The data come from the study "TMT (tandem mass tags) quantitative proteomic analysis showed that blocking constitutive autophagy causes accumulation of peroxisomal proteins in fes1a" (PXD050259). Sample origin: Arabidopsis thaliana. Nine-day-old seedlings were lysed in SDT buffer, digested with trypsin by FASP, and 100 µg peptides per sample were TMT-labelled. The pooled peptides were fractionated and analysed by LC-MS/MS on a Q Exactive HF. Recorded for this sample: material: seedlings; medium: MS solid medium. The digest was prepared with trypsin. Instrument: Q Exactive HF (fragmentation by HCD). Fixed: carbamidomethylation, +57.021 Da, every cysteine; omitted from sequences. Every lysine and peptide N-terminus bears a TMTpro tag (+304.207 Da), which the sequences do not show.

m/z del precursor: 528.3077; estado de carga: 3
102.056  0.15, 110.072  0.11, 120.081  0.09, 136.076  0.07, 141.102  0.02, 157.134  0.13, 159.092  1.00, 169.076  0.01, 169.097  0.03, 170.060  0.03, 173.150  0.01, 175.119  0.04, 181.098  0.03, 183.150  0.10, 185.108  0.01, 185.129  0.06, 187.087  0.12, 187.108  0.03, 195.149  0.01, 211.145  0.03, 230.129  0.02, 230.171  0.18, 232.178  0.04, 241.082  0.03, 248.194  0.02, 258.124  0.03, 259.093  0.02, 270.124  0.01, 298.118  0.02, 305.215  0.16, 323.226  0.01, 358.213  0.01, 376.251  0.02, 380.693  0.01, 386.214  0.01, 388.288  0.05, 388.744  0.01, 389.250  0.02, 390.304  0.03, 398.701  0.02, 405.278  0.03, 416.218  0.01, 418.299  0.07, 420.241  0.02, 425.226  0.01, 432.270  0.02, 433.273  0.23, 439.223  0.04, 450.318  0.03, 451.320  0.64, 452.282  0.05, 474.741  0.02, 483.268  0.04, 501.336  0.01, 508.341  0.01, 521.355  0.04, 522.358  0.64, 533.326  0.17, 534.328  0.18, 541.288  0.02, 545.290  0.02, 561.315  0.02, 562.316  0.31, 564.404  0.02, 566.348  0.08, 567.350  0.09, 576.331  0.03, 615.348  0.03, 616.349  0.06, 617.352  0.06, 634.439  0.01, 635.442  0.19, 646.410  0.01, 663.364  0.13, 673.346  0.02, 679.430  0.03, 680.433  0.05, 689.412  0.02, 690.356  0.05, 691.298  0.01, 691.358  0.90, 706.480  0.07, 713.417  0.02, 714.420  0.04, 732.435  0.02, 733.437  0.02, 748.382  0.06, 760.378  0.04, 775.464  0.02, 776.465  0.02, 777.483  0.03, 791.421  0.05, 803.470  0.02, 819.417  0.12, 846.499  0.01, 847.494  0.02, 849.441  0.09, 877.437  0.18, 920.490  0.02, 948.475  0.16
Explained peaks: 451.320 [y1 +K], 522.358 [y2 +A], 635.442 [y3 +L], 706.480 [y4 +A], 433.273 [b1 +Q], 562.316 [b2 +E], 691.358 [b3 +E], 877.437 [b4 +W], 948.475 [b5 +A], 545.290 [b2-NH3], 673.346 [b3-H2O], 405.278 [a1], 663.364 [a3], 849.441 [a4], 157.134 [internal AL-CO], 185.129 [internal AL], 230.129 [internal WA-CO], 241.082 [internal EE-H2O], 258.124 [internal WA], 259.093 [internal EE], 102.056 [imm(E)], 159.092 [imm(W)], 305.215 [tag ion]
Proposed peptide: QEEWALAK
Match probability: 99%
Matched intensity: 63%
Bonds covered: 7 of 7
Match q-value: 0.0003